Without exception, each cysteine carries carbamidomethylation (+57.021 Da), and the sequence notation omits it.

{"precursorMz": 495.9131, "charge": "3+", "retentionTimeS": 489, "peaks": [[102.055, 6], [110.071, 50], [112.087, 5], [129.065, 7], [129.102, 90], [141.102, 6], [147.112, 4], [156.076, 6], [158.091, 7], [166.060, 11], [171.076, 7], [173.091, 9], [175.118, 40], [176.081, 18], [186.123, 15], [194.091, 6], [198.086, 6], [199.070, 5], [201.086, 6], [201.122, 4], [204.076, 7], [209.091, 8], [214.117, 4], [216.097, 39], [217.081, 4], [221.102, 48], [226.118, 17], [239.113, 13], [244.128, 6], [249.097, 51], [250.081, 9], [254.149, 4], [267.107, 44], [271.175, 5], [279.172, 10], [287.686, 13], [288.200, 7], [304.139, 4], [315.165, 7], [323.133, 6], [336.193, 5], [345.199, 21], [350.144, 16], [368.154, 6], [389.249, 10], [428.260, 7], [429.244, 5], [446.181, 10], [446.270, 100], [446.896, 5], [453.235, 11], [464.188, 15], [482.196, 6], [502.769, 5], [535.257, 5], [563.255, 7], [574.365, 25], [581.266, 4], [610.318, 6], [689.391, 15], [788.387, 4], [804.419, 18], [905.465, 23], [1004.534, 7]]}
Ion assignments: 446.270 is y4 | 249.097 is b2-H2O | 110.071 is immonium H | 267.107 is b2 | 175.118 is y1 | 216.097 is int. TN | 574.365 is y5 | 905.465 is y8 | 345.199 is y6²⁺ | 804.419 is y7 | 350.144 is b3-H2O | 464.188 is b4-H2O | 689.391 is y6 | 186.123 is y3-H2O²⁺ | 239.113 is a2 | 287.686 is y5²⁺ | 453.235 is y8²⁺ | 279.172 is y5-NH3²⁺ | 389.249 is y3 | 563.255 is b5-H2O | 158.091 is y1-NH3 | 288.200 is y2 | 428.260 is y4-H2O | 315.165 is int. TNV | 1004.534 is y9 | 198.086 is int. TN-H2O | 244.128 is int. DK | 482.196 is b4 | 102.055 is a1 | 610.318 is y11²⁺ | 368.154 is b3 | 336.193 is y6-H2O²⁺ | 429.244 is y4-NH3 | 271.175 is y2-NH3 | 199.070 is int. TD-H2O | 502.769 is y9²⁺ | 112.087 is immonium R-NH3 | 217.081 is int. TD | 581.266 is b5 | 214.117 is int. NV | 201.122 is int. VT
Possible identities: {"EHTNVTDDKGTLR": 0.99}
Elemental formula: C60H100N20O24 | Calculated mass: 1484.7219 Da | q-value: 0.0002 | Neutral mass: 1484.717 Da

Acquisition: The proteins had been digested by trypsin. How were the spectra acquired? On Q Exactive HF, using HCD.